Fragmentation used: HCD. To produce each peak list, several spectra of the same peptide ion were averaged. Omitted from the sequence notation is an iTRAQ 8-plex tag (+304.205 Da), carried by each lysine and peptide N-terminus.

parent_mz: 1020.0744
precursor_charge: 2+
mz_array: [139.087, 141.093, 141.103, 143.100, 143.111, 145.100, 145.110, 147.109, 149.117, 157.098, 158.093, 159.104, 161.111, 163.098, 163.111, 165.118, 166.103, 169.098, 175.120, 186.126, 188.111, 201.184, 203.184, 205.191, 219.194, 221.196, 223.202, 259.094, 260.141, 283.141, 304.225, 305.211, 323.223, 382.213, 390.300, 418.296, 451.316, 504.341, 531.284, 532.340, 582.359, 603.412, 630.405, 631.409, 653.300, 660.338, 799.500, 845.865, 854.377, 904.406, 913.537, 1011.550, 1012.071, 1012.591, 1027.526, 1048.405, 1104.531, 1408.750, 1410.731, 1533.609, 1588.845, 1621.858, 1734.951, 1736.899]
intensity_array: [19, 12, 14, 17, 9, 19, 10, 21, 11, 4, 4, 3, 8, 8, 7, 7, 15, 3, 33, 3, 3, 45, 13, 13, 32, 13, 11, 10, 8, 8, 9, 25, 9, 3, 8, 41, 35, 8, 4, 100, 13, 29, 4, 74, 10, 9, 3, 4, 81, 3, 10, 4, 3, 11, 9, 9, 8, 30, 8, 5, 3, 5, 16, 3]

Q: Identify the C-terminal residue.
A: K = lysine.

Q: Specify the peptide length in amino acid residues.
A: 13 amino acid residues.

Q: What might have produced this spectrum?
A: LNVPANVSTEQMK
ID confidence: 99%
Not ruled out: none found

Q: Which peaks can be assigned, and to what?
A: 283.141 is internal PAN | 305.211 is whole tag | 382.213 is internal NVPA | 390.300 is a1 | 418.296 is b1 | 451.316 is y1 | 504.341 is a2 | 532.340 is b2 | 582.359 is y2 | 603.412 is a3 | 631.409 is b3 | 799.500 is b5 | 913.537 is b6 | 1011.550 is p-NH3²⁺ | 1012.591 is b7 | 1027.526 is y6 | 1408.750 is y10 | 1588.845 is b12 | 1621.858 is y12

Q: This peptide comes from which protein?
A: Thiol:disulfide interchange protein DsbG (dsbG, P77202), residues 188 to 200.

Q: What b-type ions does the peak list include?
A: b1, b2, b3, b5, b6, b7 and b12.

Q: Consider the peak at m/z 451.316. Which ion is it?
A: m/z 451.316 is due to y1, that is, the last residue (K), charge 1+.